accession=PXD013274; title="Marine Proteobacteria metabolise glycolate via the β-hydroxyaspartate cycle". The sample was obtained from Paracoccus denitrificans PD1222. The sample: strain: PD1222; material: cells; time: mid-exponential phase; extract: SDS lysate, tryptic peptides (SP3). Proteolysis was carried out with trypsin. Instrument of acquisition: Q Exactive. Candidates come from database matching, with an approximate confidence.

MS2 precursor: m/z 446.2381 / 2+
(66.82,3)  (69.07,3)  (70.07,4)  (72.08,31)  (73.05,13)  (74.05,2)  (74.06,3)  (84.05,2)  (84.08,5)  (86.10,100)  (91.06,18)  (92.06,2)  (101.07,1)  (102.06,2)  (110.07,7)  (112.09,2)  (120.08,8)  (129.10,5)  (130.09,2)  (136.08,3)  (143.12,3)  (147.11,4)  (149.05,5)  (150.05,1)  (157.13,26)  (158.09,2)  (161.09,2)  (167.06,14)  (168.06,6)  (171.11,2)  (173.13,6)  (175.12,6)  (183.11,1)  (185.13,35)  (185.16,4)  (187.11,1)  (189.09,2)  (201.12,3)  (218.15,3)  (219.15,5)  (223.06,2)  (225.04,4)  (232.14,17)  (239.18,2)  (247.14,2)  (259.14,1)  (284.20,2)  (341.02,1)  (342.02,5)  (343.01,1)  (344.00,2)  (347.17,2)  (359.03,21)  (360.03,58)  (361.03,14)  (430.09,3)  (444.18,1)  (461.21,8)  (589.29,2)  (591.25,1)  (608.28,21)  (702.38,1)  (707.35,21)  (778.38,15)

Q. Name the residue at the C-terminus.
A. Arginine, i.e. R.

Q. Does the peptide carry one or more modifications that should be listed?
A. No, there is none to report.

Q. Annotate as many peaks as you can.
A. 175.12: y1, 232.14: y2, 347.17: y3, 461.21: y4, 608.28: y5, 707.35: y6, 778.38: y7, 185.13: b2, 284.20: b3, 158.09: y1-NH3, 444.18: y4-NH3, 591.25: y5-NH3, 157.13: a2, 143.12: AV-CO internal, 171.11: AV internal, 219.15: VF-CO internal, 247.14: VF internal, 72.08: Imm-V, 86.10: Imm-L/I, 112.09: Imm-R-NH3, 120.08: Imm-F

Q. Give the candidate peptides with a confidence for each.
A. IAVFNDGR
ID confidence: 99%
Other candidates: none

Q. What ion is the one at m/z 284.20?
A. You are looking at b3 at m/z 284.20, which corresponds to the first 3 residues (IAV), charge 1+.

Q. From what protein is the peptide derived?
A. Spermidine/putrescine import ATP-binding protein PotA (potA, A0A533IBE6), residues 209 to 216.

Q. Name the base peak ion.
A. That peak, m/z 86.10, is Imm-L/I: the immonium ion of leucine or isoleucine.